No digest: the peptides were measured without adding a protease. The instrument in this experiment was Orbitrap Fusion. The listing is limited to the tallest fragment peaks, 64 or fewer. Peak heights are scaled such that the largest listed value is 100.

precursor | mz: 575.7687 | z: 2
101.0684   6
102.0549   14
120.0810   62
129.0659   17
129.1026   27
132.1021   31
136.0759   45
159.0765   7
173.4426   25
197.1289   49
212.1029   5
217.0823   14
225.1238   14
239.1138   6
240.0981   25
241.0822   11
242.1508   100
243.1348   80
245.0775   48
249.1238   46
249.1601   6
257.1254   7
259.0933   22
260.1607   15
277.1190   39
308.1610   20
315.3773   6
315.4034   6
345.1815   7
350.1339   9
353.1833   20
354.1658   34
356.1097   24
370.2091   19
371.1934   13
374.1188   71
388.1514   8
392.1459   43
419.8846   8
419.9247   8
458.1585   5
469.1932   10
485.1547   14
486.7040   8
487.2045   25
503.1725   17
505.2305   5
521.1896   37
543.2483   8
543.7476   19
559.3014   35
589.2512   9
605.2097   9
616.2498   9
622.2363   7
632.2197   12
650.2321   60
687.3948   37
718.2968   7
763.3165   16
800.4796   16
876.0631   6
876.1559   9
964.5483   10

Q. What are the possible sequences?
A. {"FEDEELQQI": 0.99}

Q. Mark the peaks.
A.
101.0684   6 none
102.0549   14 Imm-E
120.0810   62 Imm-F
129.0659   17 none
129.1026   27 none
132.1021   31 y1
136.0759   45 none
159.0765   7 none
173.4426   25 none
197.1289   49 none
212.1029   5 none
217.0823   14 none
225.1238   14 none
239.1138   6 none
240.0981   25 none
241.0822   11 none
242.1508   100 y2-H2O
243.1348   80 y2-NH3
245.0775   48 none
249.1238   46 a2
249.1601   6 none
257.1254   7 none
259.0933   22 none
260.1607   15 y2
277.1190   39 b2
308.1610   20 none
315.3773   6 none
315.4034   6 none
345.1815   7 none
350.1339   9 none
353.1833   20 none
354.1658   34 none
356.1097   24 internal-EDE-H2O
370.2091   19 y3-H2O
371.1934   13 y3-NH3
374.1188   71 internal-EDE
388.1514   8 none
392.1459   43 b3
419.8846   8 none
419.9247   8 none
458.1585   5 none
469.1932   10 none
485.1547   14 none
486.7040   8 none
487.2045   25 internal-DEEL
503.1725   17 none
505.2305   5 none
521.1896   37 b4
543.2483   8 none
543.7476   19 none
559.3014   35 none
589.2512   9 none
605.2097   9 none
616.2498   9 none
622.2363   7 a5
632.2197   12 b5-H2O
650.2321   60 b5
687.3948   37 none
718.2968   7 none
763.3165   16 b6
800.4796   16 none
876.0631   6 none
876.1559   9 none
964.5483   10 none

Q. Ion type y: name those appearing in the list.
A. y1 and y2.